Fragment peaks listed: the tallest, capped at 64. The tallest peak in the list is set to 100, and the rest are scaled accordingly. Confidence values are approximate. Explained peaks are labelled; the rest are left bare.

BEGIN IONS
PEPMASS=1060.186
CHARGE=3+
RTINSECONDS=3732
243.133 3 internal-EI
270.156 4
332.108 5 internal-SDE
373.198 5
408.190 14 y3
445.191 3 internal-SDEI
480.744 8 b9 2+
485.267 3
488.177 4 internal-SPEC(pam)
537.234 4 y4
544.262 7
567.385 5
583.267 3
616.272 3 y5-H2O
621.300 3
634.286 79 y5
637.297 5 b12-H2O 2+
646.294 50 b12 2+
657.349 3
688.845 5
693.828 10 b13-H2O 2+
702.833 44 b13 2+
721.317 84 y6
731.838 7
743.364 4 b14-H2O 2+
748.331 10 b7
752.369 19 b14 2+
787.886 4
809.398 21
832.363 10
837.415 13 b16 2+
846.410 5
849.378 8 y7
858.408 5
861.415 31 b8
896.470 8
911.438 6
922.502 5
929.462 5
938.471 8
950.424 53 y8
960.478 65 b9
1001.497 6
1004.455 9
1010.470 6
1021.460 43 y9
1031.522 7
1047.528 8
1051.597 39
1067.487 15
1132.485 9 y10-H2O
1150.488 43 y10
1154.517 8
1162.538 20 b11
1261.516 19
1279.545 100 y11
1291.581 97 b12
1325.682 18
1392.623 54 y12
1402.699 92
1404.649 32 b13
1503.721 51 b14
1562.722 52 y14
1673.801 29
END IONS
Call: KAM(ox)ESGQLVSDEIVIGLIEEATQSPEC(pam)SK
P(correct): 0.75
Observed mass: 3177.536 Da

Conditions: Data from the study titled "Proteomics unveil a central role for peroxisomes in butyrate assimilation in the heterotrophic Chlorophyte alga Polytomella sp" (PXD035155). The sample material stems from Polytomella sp. SAG 198.80. The sample: strain: SAG 198.80; material: cells; medium: HBP medium with butyrate (1 gC/L); time: exponential growth phase. Protease: trypsin. Data were collected on Q Exactive HF.